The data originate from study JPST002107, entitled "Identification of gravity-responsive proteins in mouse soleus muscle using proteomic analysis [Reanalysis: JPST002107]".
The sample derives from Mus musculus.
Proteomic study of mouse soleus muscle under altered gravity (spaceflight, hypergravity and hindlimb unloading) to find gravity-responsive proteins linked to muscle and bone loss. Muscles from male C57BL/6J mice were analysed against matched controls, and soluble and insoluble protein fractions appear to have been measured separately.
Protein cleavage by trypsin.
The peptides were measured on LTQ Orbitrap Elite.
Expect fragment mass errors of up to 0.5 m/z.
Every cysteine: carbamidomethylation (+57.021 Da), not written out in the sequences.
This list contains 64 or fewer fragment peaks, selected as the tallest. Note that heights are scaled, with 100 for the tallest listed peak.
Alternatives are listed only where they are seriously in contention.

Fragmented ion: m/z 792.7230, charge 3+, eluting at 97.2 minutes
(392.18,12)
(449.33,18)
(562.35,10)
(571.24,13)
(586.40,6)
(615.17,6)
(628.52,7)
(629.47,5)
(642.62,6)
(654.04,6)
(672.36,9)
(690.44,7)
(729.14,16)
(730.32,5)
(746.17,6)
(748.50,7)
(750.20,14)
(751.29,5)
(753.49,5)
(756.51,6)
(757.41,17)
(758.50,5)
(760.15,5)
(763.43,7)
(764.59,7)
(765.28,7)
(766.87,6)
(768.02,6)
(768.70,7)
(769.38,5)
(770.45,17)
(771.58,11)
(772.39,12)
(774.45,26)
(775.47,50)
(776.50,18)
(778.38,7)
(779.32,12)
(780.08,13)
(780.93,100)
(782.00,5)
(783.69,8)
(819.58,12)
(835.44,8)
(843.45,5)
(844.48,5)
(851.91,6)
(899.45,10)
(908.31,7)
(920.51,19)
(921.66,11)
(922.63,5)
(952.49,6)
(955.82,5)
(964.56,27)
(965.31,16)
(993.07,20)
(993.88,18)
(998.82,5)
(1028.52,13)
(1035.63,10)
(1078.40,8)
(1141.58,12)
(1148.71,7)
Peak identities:
392.18  y4
449.33  y5 +G
562.35  y6 +L
690.44  y7 +Q
819.58  y8 +E
920.51  y9 +T
1148.71  y11 +DL
770.45  b6
899.45  b7 +E
1028.52  b8 +E
1141.58  b9 +I
571.24  b9^2+
729.14  b12^2+ +SDL
779.32  b13^2+ +T
964.56  b16^2+ +EQL
993.07  b17^2+ +G
753.49  b6-17
672.36  b11^2+ or y7-18
921.66  y9 13C
Top candidate: (carb)-ENKNLQEEISDLTEQLGSTGK
Assignment confidence: moderate
Alternative assignments: ENK(carb)NLQEEISDLTEQLGSTGK, very low
The fragments leave the site open.